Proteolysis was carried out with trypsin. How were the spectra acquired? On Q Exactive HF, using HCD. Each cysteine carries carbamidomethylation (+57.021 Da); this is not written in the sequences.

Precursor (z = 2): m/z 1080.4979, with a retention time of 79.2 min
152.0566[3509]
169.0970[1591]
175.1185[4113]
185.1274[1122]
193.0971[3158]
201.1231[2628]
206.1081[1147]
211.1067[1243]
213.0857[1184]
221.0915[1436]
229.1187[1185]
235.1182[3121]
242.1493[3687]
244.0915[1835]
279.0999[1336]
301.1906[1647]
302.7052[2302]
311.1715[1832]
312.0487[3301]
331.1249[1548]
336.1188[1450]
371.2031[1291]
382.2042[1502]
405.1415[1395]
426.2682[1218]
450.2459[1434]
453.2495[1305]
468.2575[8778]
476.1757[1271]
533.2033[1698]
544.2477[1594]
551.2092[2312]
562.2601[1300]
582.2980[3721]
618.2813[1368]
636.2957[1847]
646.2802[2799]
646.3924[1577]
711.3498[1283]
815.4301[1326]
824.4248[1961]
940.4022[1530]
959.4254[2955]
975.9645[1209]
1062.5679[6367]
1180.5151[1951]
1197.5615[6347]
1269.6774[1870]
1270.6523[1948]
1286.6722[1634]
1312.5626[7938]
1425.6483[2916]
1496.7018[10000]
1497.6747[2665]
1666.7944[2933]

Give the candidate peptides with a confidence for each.
GYDSAGIAIDGSNDIENPHSK
How sure: secure, 99%
Runners-up: -

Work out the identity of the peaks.
mz,ion
185.1274,internal IA
193.0971,a2
201.1231,internal ID-CO
221.0915,b2
229.1187,internal ID
235.1182,internal PH
242.1493,internal AGI
244.0915,internal EN
331.1249,internal DSAG
336.1188,b3
371.2031,y3
405.1415,b4-H2O
450.2459,y4-H2O
468.2575,y4
476.1757,b5-H2O
533.2033,b6-H2O
551.2092,b6
562.2601,y10-NH3++
582.2980,y5
646.2802,b7-H2O
711.3498,y6
824.4248,y7
1180.5151,y11-NH3
1197.5615,y11
1312.5626,y12
1425.6483,y13
1496.7018,y14
1666.7944,y16

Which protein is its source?
glutamine--fructose-6-phosphate transaminase (isomerizing) (gfat-2, Q19699, Caenorhabditis elegans), residues 34 to 54.

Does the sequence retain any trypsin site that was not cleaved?
The peptide contains none.

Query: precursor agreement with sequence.
Since the calculated m/z is 1080.4956, the error works out to +2.1 ppm.